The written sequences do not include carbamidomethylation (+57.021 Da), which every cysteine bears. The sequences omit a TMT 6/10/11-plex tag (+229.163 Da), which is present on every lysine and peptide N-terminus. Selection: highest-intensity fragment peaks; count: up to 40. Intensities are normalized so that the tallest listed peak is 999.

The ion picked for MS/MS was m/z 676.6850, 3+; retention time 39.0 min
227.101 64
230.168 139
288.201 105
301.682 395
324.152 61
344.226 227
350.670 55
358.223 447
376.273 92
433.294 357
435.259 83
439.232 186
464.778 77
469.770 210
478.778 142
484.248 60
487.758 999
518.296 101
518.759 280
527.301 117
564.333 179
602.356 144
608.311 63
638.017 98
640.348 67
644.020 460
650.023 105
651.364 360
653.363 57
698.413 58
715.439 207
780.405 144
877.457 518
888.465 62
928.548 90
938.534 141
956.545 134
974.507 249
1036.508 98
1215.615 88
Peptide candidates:
- RFS(ph)LPGSPPESMGK (99%)
Chemical formula: C81[13C]8H145N20[15N]2O27PS | Theoretical neutral mass: 2027.0317 Da | Mass error: +0.7 ppm | Share of listed intensity explained: 82% | Cleavages seen: 10 of 13 | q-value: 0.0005 | Protein match: Rab GDP dissociation inhibitor (gdi2, Q7ZVL9) | Position in protein: 55-68 | Organism: Danio rerio | Order taken from the database: R1-S3, P5-G6
Peak identities:
227.101 64 internal PE
230.168 139 intact tag
288.201 105 n/a
301.682 395 b3-H3PO4²⁺
324.152 61 internal PPE
344.226 227 n/a
350.670 55 b3²⁺
358.223 447 b4-H3PO4²⁺
376.273 92 y1
433.294 357 y2
435.259 83 b6-H3PO4²⁺
439.232 186 y6²⁺
464.778 77 n/a
469.770 210 n/a
478.778 142 b7-H3PO4²⁺
484.248 60 b6²⁺
487.758 999 y7²⁺
518.296 101 n/a
518.759 280 b7-H2O²⁺
527.301 117 b8-H3PO4²⁺
564.333 179 y3
602.356 144 b3-H3PO4
608.311 63 y10²⁺
638.017 98 n/a
640.348 67 b10-H3PO4²⁺
644.020 460 parent-H3PO4³⁺
650.023 105 n/a
651.364 360 y4
653.363 57 n/a
698.413 58 n/a
715.439 207 b4-H3PO4
780.405 144 y5
877.457 518 y6
888.465 62 n/a
928.548 90 n/a
938.534 141 n/a
956.545 134 b7-H3PO4
974.507 249 y7
1036.508 98 b7-H2O
1215.615 88 y10

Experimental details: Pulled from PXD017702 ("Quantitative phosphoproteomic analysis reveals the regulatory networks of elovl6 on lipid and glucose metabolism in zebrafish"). Species of origin: Danio rerio. Recorded for this sample: material: liver; extract: IMAC phosphopeptide enrichment; tmt mix: wild type and elovl6 knockout livers. Peptides were produced with trypsin as the protease. Mass spectrometer Q Exactive Plus, fragmentation HCD.